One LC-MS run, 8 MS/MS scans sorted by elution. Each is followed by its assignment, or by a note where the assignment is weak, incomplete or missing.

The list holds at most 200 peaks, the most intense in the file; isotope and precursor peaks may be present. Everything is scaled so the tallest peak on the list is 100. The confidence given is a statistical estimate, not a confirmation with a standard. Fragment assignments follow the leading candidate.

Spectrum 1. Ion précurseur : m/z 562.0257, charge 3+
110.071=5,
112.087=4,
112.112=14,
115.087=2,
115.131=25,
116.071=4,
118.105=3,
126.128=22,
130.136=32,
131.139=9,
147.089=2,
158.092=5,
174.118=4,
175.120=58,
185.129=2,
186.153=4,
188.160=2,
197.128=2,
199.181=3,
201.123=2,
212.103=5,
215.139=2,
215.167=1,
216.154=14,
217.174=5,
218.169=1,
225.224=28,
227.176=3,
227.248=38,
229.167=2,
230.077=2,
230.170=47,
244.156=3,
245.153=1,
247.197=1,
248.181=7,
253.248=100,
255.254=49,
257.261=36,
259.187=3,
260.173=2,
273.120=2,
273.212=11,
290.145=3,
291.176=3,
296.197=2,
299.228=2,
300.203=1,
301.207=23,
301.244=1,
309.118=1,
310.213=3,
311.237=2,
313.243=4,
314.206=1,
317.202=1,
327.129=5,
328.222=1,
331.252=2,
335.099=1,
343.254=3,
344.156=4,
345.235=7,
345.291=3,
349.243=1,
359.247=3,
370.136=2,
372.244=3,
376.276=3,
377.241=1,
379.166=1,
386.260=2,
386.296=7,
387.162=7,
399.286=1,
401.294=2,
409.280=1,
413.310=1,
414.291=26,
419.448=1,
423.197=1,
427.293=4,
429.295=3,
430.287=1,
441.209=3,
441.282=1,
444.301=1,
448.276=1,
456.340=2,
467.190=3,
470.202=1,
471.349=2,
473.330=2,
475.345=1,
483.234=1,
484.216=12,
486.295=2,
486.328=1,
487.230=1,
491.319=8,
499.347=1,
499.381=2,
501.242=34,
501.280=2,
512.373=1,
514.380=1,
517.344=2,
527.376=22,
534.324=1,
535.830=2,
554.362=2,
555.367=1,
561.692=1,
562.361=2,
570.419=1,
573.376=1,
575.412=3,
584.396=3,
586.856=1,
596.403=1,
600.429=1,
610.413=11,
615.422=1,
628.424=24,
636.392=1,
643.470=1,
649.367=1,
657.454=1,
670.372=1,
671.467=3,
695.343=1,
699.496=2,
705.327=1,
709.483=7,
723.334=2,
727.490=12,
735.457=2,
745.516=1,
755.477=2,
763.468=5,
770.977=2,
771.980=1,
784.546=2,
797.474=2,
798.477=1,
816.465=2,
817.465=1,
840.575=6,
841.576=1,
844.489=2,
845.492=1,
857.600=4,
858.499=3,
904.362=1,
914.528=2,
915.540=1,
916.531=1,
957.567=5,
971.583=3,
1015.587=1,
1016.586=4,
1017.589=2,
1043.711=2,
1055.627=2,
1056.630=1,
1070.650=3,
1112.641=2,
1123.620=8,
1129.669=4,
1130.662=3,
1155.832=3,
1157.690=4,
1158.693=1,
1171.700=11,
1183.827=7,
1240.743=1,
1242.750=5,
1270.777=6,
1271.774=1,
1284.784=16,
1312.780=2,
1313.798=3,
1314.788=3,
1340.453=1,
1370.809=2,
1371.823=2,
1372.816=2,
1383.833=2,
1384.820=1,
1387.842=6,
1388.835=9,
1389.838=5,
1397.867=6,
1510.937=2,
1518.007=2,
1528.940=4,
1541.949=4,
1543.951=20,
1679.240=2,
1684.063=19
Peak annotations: 112.087: Imm-R-NH3 | 126.128: tag reporter | 130.136: tag reporter | 131.139: tag reporter | 158.092: y(1)-NH3 | 175.120: y(1) | 230.170: intact tag | 273.120: y(2)-NH3 | 273.212: a(1) | 290.145: y(2) | 296.197: ILS-H2O internal | 301.207: b(1) | 314.206: ILS internal | 327.129: PND internal | 386.296: a(2) | 387.162: y(3)-NH3 | 414.291: b(2) | 483.234: y(4)-H2O | 484.216: y(4)-NH3 | 486.295: y(6)++ | 499.381: a(3) | 501.242: y(4) | 527.376: b(3) | 535.830: y(7)++ | 570.419: VLK(tmt) internal | 596.403: b(4)-H2O | 657.454: SVLK(tmt) internal | 755.477: b(10)++ | 858.499: y(5) | 971.583: y(6) | 1070.650: y(7) | 1157.690: y(8) | 1158.693: y(8) 13C | 1183.827: b(7) | 1270.777: y(9) | 1271.774: y(9) 13C | 1684.063: prec
Suggested sequence: (tmt)-AILSVLK(tmt)PNDR
How sure: medium
Also possible: none

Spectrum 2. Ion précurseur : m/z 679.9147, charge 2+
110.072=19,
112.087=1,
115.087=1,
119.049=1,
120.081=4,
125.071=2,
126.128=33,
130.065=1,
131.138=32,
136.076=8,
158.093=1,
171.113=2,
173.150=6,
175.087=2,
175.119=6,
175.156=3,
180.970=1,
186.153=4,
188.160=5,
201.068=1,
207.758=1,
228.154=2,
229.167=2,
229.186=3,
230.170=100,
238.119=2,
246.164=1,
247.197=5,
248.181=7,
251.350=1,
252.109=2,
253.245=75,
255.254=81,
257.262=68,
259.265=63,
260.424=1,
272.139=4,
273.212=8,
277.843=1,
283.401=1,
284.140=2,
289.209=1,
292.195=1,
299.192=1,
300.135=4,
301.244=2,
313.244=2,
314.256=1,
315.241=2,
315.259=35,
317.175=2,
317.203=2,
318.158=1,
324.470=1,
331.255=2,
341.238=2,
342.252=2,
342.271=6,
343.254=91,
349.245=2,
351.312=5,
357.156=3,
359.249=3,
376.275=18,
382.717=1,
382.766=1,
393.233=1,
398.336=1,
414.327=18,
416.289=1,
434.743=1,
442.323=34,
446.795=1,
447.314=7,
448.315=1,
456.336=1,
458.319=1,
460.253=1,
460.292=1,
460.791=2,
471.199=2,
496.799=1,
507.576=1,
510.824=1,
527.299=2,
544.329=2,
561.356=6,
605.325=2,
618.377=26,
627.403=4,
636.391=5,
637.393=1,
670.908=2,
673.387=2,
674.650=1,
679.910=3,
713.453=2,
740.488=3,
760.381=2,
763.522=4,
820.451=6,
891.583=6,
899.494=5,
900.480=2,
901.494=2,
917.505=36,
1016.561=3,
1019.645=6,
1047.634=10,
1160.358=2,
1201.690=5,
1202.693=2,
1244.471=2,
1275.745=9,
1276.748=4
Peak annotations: 126.128: tag reporter | 131.138: tag reporter | 230.170: intact tag | 315.259: a(1) | 343.254: b(1) | 357.156: PW(ox)G internal | 359.249: y(1)-NH3 | 376.275: y(1) | 414.327: a(2) | 442.323: b(2) | 447.314: y(2) | 448.315: y(2) 13C | 471.199: PW(ox)GN internal | 544.329: y(3)-NH3 | 561.356: y(3) | 618.377: y(4) | 670.908: prec-H2O++ | 679.910: prec++ | 820.451: y(5) | 900.480: y(6)-NH3 | 917.505: y(6)
Suggested sequence: (tmt)-LVPW(ox)GNAK(tmt)
How sure: medium
Also possible: none

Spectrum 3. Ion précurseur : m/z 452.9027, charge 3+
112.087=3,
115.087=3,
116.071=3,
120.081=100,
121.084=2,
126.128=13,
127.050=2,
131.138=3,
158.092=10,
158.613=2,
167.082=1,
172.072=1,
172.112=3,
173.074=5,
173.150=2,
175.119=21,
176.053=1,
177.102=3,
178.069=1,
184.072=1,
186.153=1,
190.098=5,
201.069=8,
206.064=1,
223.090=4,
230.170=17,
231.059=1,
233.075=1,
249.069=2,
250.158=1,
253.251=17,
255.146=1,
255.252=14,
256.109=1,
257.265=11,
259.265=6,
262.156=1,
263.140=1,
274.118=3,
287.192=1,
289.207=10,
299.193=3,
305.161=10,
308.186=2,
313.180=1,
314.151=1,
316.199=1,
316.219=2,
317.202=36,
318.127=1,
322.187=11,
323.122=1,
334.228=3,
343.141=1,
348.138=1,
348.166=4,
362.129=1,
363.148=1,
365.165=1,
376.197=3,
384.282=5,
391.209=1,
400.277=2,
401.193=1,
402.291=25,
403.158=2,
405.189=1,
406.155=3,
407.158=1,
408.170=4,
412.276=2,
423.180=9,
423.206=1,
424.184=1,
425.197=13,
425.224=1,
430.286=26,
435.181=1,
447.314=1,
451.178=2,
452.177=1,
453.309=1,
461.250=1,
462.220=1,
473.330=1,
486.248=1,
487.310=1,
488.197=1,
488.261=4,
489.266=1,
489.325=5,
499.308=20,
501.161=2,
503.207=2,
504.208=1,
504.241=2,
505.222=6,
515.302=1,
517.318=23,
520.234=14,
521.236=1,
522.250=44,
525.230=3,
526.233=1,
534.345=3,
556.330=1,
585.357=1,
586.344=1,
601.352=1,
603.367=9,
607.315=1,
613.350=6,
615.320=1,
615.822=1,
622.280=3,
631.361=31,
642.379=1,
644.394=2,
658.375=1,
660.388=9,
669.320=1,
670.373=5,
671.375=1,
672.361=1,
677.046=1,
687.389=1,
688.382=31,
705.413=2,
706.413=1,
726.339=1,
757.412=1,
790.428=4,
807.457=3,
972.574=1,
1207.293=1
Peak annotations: 112.087: Imm-R-NH3 | 120.081: Imm-F | 121.084: Imm-F 13C | 126.128: tag reporter | 131.138: tag reporter | 158.092: y(1)-NH3 | 172.072: NG internal | 173.074: PC-CO internal | 175.119: y(1) | 201.069: PC internal | 230.170: intact tag | 289.207: a(1) | 305.161: y(2)-NH3 | 317.202: b(1) | 322.187: y(2) | 348.138: FPC internal | 402.291: a(2) | 408.170: y(3)-NH3 | 412.276: b(2)-H2O | 425.197: y(3) | 430.286: b(2) | 489.325: a(3) | 499.308: b(3)-H2O | 504.241: y(4)-H2O | 505.222: y(4)-NH3 | 517.318: b(3) | 522.250: y(4) | 603.367: a(4) | 613.350: b(4)-H2O | 631.361: b(4) | 660.388: a(5) | 669.320: y(5) | 670.373: b(5)-H2O | 671.375: b(5)-H2O 13C | 688.382: b(5) | 726.339: y(6)
Suggested sequence: [+229.1629]-SISNGFPCFR
How sure: fairly high
Also possible: none

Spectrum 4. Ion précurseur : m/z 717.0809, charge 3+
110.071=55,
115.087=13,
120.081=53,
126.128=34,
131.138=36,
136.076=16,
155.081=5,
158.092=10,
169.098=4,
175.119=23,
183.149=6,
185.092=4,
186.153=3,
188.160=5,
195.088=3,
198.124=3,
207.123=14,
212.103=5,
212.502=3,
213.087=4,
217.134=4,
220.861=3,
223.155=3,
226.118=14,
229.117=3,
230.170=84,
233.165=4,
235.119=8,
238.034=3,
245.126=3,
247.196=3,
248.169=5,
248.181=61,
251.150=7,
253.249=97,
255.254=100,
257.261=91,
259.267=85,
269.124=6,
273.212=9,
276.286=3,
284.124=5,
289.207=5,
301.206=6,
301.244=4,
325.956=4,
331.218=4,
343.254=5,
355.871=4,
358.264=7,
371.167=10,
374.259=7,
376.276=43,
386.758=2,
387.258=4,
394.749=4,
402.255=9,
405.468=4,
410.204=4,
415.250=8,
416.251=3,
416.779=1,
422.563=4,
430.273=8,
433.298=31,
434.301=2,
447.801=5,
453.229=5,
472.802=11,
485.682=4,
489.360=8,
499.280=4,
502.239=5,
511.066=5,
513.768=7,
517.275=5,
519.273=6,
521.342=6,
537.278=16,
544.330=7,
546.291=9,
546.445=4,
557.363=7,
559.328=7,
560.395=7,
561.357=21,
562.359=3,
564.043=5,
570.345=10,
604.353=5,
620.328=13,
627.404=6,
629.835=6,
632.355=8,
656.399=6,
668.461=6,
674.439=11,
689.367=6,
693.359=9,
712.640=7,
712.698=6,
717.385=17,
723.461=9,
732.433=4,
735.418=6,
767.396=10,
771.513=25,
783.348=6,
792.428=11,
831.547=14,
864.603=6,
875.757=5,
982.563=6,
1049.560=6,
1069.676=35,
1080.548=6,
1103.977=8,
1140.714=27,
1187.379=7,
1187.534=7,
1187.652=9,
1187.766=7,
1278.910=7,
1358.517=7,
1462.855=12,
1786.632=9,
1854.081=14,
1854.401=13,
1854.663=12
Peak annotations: 120.081: Imm-F | 126.128: tag reporter | 131.138: tag reporter | 158.092: y(1)-NH3 | 175.119: y(1) | 230.170: intact tag | 386.758: b(3)++ | 430.273: b(4)++ | 519.273: y(5)-H2O | 537.278: y(5) | 627.404: b(8)++ | 689.367: y(13)++ | 783.348: y(7) | 1069.676: b(6) | 1080.548: y(10) | 1140.714: b(7)
Suggested sequence: (tmt)-K(tmt)GQSPLAILMDFGSAR
How sure: medium
Also possible: none

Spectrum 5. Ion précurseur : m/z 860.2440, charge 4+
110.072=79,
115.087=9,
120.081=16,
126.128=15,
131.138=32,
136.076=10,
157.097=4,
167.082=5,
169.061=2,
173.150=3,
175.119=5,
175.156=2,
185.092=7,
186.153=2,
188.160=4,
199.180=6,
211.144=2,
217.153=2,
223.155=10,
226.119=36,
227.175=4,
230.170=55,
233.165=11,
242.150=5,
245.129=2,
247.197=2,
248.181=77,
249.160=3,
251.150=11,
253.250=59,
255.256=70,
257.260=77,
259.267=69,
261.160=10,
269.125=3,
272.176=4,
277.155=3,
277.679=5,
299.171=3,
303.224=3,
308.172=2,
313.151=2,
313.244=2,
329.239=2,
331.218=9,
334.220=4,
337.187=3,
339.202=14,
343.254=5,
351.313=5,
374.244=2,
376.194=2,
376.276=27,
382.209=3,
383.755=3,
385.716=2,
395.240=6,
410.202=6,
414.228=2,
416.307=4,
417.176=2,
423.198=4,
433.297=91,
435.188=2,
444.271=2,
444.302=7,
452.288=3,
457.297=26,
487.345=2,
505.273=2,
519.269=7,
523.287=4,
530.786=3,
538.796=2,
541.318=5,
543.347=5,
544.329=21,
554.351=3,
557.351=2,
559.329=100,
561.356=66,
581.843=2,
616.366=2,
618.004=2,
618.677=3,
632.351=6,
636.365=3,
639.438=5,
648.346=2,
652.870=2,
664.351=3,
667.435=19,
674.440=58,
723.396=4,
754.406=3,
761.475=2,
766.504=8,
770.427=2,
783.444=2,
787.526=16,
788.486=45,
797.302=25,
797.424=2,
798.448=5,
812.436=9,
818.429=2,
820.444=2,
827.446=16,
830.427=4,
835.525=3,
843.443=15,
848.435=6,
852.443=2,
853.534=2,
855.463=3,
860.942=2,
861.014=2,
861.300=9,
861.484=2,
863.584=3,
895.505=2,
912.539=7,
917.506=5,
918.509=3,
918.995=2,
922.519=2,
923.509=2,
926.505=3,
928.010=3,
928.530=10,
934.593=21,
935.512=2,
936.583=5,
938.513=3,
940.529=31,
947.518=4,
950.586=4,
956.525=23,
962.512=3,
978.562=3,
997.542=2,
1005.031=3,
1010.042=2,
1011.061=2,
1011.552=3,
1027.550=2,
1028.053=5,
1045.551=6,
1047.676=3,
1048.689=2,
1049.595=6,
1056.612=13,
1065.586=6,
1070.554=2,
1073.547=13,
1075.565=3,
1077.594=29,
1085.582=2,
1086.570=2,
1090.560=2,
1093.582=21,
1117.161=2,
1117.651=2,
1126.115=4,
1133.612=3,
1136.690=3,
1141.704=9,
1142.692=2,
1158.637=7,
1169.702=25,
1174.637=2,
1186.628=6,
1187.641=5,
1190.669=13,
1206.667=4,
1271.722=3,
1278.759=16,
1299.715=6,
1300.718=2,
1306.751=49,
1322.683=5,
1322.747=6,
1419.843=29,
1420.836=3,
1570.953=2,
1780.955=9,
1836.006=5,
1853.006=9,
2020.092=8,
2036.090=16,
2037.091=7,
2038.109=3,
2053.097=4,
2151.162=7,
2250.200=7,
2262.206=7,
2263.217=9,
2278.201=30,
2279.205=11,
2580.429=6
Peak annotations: 120.081: Imm-F | 126.128: tag reporter | 131.138: tag reporter | 230.170: intact tag | 376.276: y(1) | 457.297: b(2) | 554.351: b(3) | 639.438: a(4) | 667.435: b(4) | 766.504: b(5) | 940.529: y(14)-NH3++ | 1133.612: y(18)-NH3++
Suggested sequence: (tmt)-NIPLVFLQN(deam)ITGFMVGSK(tmt)SEANGIAK(tmt) as its M+1 isotope
How sure: very low
Also possible: (tmt)-NIPLVFLQNITGFMVGSK(tmt)SEAN(deam)GIAK(tmt) as its M+1 isotope (very low)

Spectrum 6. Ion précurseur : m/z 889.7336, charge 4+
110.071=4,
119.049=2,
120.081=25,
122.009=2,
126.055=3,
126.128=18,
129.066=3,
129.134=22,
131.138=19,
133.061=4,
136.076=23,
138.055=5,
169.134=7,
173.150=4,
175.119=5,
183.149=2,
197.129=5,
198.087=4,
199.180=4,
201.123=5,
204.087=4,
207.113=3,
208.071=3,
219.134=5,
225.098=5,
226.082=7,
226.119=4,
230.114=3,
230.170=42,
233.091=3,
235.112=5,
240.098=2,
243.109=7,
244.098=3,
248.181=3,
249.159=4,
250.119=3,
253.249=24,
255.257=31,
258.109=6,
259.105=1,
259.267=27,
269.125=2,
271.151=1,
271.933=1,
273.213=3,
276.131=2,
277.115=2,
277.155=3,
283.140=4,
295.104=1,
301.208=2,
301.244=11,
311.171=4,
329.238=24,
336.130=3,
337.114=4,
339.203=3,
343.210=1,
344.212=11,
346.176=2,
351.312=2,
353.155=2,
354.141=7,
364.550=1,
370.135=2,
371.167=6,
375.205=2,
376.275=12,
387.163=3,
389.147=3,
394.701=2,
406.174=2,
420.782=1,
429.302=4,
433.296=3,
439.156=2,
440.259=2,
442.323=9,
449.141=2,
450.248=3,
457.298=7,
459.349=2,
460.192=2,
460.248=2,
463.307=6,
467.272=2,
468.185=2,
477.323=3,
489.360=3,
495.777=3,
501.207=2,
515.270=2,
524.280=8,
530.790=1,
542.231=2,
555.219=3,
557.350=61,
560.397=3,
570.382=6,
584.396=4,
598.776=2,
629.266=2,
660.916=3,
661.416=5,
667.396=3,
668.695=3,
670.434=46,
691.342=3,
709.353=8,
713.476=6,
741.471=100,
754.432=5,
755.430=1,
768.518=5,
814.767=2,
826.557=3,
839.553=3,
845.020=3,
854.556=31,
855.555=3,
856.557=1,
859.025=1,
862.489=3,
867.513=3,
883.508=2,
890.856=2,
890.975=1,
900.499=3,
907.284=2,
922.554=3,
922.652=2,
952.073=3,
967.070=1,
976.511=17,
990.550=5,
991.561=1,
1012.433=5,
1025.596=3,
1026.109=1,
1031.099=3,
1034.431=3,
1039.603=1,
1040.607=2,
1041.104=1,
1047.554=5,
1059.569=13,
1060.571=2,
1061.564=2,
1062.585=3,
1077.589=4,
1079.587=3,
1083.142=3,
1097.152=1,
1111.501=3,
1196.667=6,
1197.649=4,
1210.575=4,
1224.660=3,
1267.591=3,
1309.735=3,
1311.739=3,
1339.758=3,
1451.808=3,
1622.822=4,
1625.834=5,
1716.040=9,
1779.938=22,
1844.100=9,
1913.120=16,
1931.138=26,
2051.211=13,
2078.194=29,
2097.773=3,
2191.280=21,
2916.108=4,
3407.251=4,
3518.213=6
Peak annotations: 120.081: Imm-F | 126.128: tag reporter | 129.134: tag reporter | 131.138: tag reporter | 136.076: Imm-Y | 169.134: PV-CO internal | 197.129: PV internal | 201.123: y(2)-H2O | 219.134: y(2) | 230.170: intact tag | 243.109: NQ internal | 249.159: YL-CO internal | 259.105: SGN internal | 271.151: NR internal | 277.155: YL internal | 283.140: PGQ internal | 301.244: a(1) | 311.171: PVN internal | 329.238: b(1) | 371.167: QNQ internal | 387.163: SGNQ internal | 406.174: QNY internal | 442.323: b(2) | 467.272: PVNR internal | 524.280: PGQLQ internal | 557.350: b(3) | 660.916: b(10)++ | 670.434: b(4) | 713.476: a(5) | 741.471: b(5) | 826.557: a(6) | 854.556: b(6) | 855.555: b(6) 13C | 856.557: b(6) 13C2 | 922.554: b(15)++ | 1039.603: b(17)++ | 1716.040: b(14) | 1844.100: b(15) | 1913.120: b(16)-H2O | 1931.138: b(16) | 2078.194: b(17) | 2191.280: b(18)
Suggested sequence: (tmt)-VLDLAIPVNRPGQLQSFLLSGNQNQQNYLS
How sure: fairly high
Also possible: none
Calculated mass: 3554.9048 Da

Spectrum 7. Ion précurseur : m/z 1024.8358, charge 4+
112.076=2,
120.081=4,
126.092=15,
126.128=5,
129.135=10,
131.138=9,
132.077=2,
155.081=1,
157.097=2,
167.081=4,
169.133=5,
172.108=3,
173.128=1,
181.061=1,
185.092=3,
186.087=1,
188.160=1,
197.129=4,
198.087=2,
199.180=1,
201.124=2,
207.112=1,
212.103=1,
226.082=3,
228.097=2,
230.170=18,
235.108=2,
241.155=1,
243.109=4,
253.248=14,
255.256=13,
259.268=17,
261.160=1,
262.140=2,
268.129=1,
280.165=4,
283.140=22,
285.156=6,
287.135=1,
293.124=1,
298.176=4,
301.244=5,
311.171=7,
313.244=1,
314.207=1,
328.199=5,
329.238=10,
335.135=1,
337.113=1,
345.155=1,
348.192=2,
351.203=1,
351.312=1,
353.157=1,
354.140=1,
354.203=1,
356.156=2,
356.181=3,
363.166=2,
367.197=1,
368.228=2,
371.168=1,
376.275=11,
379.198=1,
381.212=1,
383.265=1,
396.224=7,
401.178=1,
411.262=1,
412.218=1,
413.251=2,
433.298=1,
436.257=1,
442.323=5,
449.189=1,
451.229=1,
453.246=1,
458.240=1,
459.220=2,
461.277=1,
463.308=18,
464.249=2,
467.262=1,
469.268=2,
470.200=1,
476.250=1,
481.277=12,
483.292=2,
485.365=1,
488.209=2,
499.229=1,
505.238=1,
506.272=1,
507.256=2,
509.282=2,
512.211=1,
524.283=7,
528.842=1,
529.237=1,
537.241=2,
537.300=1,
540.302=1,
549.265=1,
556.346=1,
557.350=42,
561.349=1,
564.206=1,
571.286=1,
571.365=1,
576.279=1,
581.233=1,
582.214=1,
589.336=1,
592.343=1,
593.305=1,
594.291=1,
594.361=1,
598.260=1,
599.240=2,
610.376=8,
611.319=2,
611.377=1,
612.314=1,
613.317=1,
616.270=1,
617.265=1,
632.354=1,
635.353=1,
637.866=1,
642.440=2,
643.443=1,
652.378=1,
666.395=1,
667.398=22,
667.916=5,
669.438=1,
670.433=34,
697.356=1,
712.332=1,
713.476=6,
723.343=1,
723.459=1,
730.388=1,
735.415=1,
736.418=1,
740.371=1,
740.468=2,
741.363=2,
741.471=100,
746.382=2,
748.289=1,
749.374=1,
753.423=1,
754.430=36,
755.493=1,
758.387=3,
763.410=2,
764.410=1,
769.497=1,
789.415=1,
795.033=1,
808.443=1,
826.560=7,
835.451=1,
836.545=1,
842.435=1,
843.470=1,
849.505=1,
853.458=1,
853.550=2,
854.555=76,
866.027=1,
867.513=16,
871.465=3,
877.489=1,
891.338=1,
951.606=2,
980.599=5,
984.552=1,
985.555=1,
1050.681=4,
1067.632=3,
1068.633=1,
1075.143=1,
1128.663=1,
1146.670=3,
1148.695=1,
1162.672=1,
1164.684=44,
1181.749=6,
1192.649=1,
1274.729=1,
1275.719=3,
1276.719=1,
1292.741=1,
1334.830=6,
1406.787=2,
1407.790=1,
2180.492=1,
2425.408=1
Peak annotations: 120.081: Imm-F | 126.128: tag reporter | 129.135: tag reporter | 131.138: tag reporter | 155.081: PG internal | 157.097: PS-CO internal | 167.081: PS-H2O internal | 169.133: PV-CO internal | 173.128: LS-CO internal | 185.092: PS internal | 186.087: GQ internal | 197.129: PV internal | 201.124: LS internal | 207.112: SF-CO internal | 230.170: intact tag | 235.108: SF internal | 243.109: NQ internal | 261.160: FL internal | 280.165: PSI-H2O internal | 283.140: PGQ internal | 298.176: PSI internal | 301.244: a(1) | 311.171: PVN internal | 314.207: LLS internal | 329.238: b(1) | 345.155: QSF-H2O internal | 348.192: SFL internal | 363.166: QSF internal | 371.168: QNQ internal | 376.275: y(1) | 396.224: PGQI internal | 411.262: PSIL internal | 442.323: b(2) | 461.277: SFLL internal | 463.308: y(2) | 476.250: IQSF internal | 524.283: PGQIQ internal | 557.350: b(3) | 610.376: y(3) | 611.319: PGQIQS internal | 611.377: y(3) 13C | 637.866: y(10)-H2O++ | 642.440: a(4) | 643.443: a(4) 13C | 667.398: y(4) | 670.433: b(4) | 713.476: a(5) | 723.459: b(5)-H2O | 736.418: y(5)-H2O | 741.471: b(5) | 754.430: y(5) | 826.560: a(6) | 836.545: b(6)-H2O | 849.505: y(6)-H2O | 853.458: y(14)++ | 854.555: b(6) | 867.513: y(6) | 951.606: b(7) | 980.599: y(7) | 1050.681: b(8) | 1067.632: y(8) | 1068.633: y(8) 13C | 1146.670: y(9)-H2O | 1164.684: y(9) | 1274.729: y(10)-H2O | 1275.719: y(10)-NH3 | 1276.719: y(10)-NH3 13C | 1292.741: y(10) | 1406.787: y(11) | 1407.790: y(11) 13C
Suggested sequence: (tmt)-VLDLAIPVNRPGQIQSFLLSGNQNQPSILSGFSK(tmt)
How sure: medium
Also possible: none

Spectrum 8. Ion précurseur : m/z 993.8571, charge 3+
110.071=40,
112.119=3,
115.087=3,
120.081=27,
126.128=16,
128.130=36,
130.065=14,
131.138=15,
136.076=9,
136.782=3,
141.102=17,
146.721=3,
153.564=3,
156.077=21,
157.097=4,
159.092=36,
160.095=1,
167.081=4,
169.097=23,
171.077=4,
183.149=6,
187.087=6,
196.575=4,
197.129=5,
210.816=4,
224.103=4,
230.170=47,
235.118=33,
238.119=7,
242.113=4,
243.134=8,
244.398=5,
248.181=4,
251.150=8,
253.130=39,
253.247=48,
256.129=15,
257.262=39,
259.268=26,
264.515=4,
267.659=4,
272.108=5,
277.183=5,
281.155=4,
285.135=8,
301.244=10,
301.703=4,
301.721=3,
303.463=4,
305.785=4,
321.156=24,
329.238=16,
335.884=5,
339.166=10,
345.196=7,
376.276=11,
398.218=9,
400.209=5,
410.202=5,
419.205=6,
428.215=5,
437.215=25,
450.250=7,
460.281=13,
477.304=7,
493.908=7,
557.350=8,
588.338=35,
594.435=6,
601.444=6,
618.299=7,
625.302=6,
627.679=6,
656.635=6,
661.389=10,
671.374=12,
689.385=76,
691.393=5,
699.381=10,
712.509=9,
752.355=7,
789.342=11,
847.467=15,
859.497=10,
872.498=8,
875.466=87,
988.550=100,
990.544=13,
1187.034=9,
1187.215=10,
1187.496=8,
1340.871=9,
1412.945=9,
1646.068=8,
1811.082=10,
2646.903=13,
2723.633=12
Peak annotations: 110.071: Imm-H | 120.081: Imm-F | 126.128: tag reporter | 128.130: tag reporter | 131.138: tag reporter | 141.102: PA-CO internal | 156.077: y(1) | 159.092: Imm-W | 160.095: Imm-W 13C | 169.097: PA internal | 230.170: intact tag | 235.118: y(2)-H2O | 238.119: PAS-H2O internal | 243.134: LE internal | 251.150: HL internal | 253.130: y(2) | 256.129: PAS internal | 285.135: FH internal | 301.244: a(1) | 329.238: b(1) | 398.218: IFH internal | 419.205: y(4)-H2O | 428.215: PASTA internal | 437.215: y(4) | 460.281: b(2) | 588.338: b(3) | 661.389: a(4) | 671.374: b(4)-H2O | 689.385: b(4) | 847.467: a(5) | 875.466: b(5) | 988.550: b(6)
Suggested sequence: (tmt)-VMQTWLPASTALLEMMIFHLPSPH
How sure: fairly high
Also possible: none
Calculated mass: 2978.5423 Da

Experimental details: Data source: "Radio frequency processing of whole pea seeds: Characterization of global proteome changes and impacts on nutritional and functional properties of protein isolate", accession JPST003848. Origin (species): Lathyrus oleraceus subsp. oleraceus. Enzyme: trypsin. Data acquired on Q Exactive.